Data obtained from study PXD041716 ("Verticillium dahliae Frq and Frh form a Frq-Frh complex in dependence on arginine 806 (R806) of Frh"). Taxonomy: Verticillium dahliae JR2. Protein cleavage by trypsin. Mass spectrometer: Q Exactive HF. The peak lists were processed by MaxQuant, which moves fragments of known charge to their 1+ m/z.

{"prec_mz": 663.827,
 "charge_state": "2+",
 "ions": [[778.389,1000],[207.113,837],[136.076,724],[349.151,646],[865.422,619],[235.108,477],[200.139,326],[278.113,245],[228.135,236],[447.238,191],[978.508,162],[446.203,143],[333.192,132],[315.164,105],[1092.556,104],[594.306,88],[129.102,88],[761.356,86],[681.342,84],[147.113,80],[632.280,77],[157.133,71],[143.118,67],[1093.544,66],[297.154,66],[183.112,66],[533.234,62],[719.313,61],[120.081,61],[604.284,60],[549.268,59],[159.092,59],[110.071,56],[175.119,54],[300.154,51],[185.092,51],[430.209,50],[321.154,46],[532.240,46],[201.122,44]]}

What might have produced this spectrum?
1. AYNLSPSFNWK | near certain, 99%

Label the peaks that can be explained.
imm F = 120.081; y1-H2O = 129.102; imm Y = 136.076; y1 = 147.113; imm W = 159.092; internal LS-H2O = 183.112; internal SP = 185.092; internal NL-CO = 200.139; internal LS = 201.122; a2 = 207.113; internal NL = 228.135; b2 = 235.108; internal YN = 278.113; internal NLS-H2O = 297.154; internal NLS = 315.164; a3 = 321.154; y2 = 333.192; b3 = 349.151; y3-NH3 = 430.209; internal PSFN = 446.203; y3 = 447.238; b5-NH3 = 532.240; b5 = 549.268; y4 = 594.306; internal PSFNW = 632.280; y5 = 681.342; y6-NH3 = 761.356; y6 = 778.389; y7 = 865.422; y8 = 978.508; y9 = 1092.556

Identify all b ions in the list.
b2, b3 and b5.

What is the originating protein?
Isocitrate lyase (VDGE_21638, A0A366NFB3), residues 430 to 440 (not unique: other genes encoding it, 1).

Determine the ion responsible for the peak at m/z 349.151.
The m/z 349.151 peak is b3, meaning the first 3 residues (AYN), charge 1+.

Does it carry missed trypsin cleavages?
None present.